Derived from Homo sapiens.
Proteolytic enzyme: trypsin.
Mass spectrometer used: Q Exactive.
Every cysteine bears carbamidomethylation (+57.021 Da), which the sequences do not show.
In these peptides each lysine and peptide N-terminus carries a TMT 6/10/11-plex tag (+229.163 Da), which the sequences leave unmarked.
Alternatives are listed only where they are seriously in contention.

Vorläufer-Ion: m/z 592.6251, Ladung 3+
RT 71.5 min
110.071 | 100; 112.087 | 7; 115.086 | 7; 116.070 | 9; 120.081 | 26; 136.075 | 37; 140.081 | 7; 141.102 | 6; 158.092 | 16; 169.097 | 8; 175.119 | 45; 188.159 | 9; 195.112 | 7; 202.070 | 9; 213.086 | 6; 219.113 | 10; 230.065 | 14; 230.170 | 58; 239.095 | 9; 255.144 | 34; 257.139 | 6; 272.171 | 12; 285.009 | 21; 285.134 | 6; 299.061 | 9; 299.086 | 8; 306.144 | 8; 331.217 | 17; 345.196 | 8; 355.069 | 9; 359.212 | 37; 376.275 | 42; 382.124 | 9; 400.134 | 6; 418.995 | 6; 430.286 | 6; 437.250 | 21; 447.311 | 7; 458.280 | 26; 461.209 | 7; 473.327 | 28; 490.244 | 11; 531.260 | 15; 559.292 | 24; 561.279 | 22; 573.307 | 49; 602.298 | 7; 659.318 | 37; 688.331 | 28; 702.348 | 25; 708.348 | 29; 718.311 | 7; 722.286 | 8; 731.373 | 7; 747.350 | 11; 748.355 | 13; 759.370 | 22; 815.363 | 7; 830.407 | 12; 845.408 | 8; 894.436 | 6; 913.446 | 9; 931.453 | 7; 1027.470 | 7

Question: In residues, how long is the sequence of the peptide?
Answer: Number of residues: 13.

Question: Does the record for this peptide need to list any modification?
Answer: Yes, modified as follows: deamidation on N3.

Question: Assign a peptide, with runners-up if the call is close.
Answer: EVN(deam)EQTHFASMPR (near certain)

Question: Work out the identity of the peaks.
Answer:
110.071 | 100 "H immonium"; 112.087 | 7 "R-NH3 immonium"; 115.086 | 7 "unassigned"; 116.070 | 9 "unassigned"; 120.081 | 26 "F immonium"; 136.075 | 37 "unassigned"; 140.081 | 7 "unassigned"; 141.102 | 6 "unassigned"; 158.092 | 16 "y1-NH3"; 169.097 | 8 "unassigned"; 175.119 | 45 "y1"; 188.159 | 9 "unassigned"; 195.112 | 7 "unassigned"; 202.070 | 9 "unassigned"; 213.086 | 6 "unassigned"; 219.113 | 10 "internal-FA"; 230.065 | 14 "unassigned"; 230.170 | 58 "cleaved tag"; 239.095 | 9 "unassigned"; 255.144 | 34 "y2-NH3"; 257.139 | 6 "internal-HF-CO"; 272.171 | 12 "y2"; 285.009 | 21 "unassigned"; 285.134 | 6 "internal-HF"; 299.061 | 9 "unassigned"; 299.086 | 8 "unassigned"; 306.144 | 8 "internal-FAS"; 331.217 | 17 "a1"; 345.196 | 8 "unassigned"; 355.069 | 9 "unassigned"; 359.212 | 37 "b1"; 376.275 | 42 "unassigned"; 382.124 | 9 "unassigned"; 400.134 | 6 "unassigned"; 418.995 | 6 "unassigned"; 430.286 | 6 "a2"; 437.250 | 21 "unassigned"; 447.311 | 7 "unassigned"; 458.280 | 26 "b2"; 461.209 | 7 "unassigned"; 473.327 | 28 "unassigned"; 490.244 | 11 "y4"; 531.260 | 15 "unassigned"; 559.292 | 24 "unassigned"; 561.279 | 22 "y5"; 573.307 | 49 "b3"; 602.298 | 7 "unassigned"; 659.318 | 37 "unassigned"; 688.331 | 28 "unassigned"; 702.348 | 25 "b4"; 708.348 | 29 "y6"; 718.311 | 7 "unassigned"; 722.286 | 8 "unassigned"; 731.373 | 7 "unassigned"; 747.350 | 11 "unassigned"; 748.355 | 13 "unassigned"; 759.370 | 22 "unassigned"; 815.363 | 7 "unassigned"; 830.407 | 12 "b5"; 845.408 | 8 "y7"; 894.436 | 6 "unassigned"; 913.446 | 9 "b6-H2O"; 931.453 | 7 "b6"; 1027.470 | 7 "unassigned"

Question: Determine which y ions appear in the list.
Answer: y1, y2, y4, y5, y6 and y7.

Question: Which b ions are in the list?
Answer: b1, b2, b3, b4, b5 and b6.

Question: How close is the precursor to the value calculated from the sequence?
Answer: That is an error of +1.3 ppm, since the calculated m/z is 592.6243.